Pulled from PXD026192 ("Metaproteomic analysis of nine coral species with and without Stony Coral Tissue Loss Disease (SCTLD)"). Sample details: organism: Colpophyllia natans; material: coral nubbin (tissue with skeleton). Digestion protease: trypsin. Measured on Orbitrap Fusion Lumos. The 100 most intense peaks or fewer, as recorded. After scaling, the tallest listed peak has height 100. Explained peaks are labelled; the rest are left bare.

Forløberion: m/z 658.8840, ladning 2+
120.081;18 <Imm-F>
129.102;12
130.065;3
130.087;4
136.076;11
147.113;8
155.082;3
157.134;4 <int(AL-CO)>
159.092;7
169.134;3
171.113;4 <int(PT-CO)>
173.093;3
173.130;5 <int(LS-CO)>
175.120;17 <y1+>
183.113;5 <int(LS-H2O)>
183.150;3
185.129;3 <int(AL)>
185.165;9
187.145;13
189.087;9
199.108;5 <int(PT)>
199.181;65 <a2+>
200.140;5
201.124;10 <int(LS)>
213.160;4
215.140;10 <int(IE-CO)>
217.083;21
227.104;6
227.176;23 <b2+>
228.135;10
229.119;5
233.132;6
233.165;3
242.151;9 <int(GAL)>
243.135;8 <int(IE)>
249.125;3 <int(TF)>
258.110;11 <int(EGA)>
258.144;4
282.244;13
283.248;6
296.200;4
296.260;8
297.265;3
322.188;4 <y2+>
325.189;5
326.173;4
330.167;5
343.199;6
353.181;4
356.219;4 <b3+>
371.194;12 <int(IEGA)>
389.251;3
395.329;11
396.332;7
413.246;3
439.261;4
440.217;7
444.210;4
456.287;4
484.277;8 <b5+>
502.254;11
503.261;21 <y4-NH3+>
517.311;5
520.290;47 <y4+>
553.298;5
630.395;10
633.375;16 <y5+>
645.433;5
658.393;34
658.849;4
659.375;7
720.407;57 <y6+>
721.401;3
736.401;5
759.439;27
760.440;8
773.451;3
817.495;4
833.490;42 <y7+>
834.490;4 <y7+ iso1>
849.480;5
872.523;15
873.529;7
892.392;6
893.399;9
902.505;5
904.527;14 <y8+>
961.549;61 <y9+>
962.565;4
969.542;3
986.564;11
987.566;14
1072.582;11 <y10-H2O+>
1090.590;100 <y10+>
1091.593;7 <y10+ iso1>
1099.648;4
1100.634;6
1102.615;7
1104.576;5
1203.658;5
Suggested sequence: LIEGALSIPTFR (prob. 0.99)
PTMs: none; Monoisotopic mass: 1315.7500 Da; Explained intensity: 55%; Bond coverage: 9 of 11; Order taken from the database: P9-T10